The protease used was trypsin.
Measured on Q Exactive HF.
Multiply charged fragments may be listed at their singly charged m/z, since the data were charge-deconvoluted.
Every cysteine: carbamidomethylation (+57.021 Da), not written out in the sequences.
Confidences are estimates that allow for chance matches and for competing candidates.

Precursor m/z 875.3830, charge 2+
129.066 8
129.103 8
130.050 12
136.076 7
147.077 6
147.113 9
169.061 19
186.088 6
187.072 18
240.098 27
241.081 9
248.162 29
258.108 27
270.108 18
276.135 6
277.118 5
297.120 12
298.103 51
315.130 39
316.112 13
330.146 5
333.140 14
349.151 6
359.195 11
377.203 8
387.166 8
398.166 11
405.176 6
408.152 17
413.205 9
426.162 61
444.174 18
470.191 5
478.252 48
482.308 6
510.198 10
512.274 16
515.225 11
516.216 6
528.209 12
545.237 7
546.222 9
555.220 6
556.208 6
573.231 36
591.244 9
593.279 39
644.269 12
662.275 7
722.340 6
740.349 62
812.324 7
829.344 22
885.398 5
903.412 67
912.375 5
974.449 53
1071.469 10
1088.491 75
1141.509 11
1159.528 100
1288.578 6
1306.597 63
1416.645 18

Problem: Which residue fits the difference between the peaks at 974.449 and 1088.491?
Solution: Observed difference: 114.042. Matching residue: asparagine (N). Residue mass: 114.043.

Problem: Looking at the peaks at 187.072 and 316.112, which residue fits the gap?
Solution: Here the gap is 129.040, a match for glutamate (E) with its residue mass of 129.043.

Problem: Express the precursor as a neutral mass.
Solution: With 1.00728 as the proton mass, (m/z − 1.00728) × 2 = 1748.751 Da.

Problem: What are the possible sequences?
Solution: EGEQFANAYFDTETK (prob. 99%)

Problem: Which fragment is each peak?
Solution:
129.103: y1-18
136.076: immonium Y
147.113: y1
169.061: b2-18
186.088: internal AN
187.072: b2
240.098: internal EQ-18
248.162: y2
258.108: internal EQ
276.135: internal QF
297.120: internal GEQ-18
298.103: b3-18
315.130: internal GEQ
316.112: b3
349.151: internal NAY
359.195: y3-18
377.203: y3
387.166: internal EQF-18
405.176: internal EQF
426.162: b4-18
444.174: b4
478.252: y4
573.231: b5-18
591.244: b5
593.279: y5
644.269: b6-18
662.275: b6
722.340: y6-18
740.349: y6
829.344: b8-18
885.398: y7-18
903.412: y7
974.449: y8
1071.469: y9-17
1088.491: y9
1141.509: y10-18
1159.528: y10
1288.578: y11-18
1306.597: y11
1416.645: y12-18

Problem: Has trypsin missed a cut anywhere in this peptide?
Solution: No, none.

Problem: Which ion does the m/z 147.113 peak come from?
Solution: The signal at m/z 147.113 is annotated y1: the last residue (K), charge 1+.

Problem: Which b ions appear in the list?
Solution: b2, b3, b4, b5 and b6.